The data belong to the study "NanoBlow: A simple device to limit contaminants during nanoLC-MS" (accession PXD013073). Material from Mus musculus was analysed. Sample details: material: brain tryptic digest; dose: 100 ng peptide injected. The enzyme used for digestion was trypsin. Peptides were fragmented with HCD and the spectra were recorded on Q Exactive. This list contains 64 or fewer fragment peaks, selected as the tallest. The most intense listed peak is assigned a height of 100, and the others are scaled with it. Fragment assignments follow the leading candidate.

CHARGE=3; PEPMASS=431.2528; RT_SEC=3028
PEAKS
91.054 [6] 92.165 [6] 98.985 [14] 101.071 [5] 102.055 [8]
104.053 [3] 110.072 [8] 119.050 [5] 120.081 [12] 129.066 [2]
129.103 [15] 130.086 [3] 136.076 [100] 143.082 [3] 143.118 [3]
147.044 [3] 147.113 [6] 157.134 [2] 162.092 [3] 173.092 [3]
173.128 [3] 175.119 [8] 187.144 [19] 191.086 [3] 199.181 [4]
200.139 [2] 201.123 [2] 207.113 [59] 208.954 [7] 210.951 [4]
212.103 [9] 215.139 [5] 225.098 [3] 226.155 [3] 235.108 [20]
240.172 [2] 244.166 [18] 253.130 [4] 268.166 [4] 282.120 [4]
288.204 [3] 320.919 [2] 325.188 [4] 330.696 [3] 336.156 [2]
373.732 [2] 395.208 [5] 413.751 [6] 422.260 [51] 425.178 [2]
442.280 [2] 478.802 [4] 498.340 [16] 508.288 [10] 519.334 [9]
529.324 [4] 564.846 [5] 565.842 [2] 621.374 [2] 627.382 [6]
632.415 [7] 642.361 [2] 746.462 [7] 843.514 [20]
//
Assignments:
- 244.166: y2
- 129.103: y1-H2O
- 508.288: b5
- 110.072: Imm-H
- 102.055: Imm-E
- 147.113: y1
- 101.071: Imm-Q
- 395.208: b4
- 282.120: b3
- 225.098: b2
- 130.086: y1-NH3
- 226.155: y2-H2O
- 621.374: b6
Top hit: SHGLLIEQGIPK
Confidence: fairly high
Chemical formula: C58H98N16O17; Calculated monoisotopic mass: 1290.7296 Da; Matched intensity: 16%; Measured neutral mass: 1290.737 Da; Residues the ladder does not order: S1-H2, E7-I10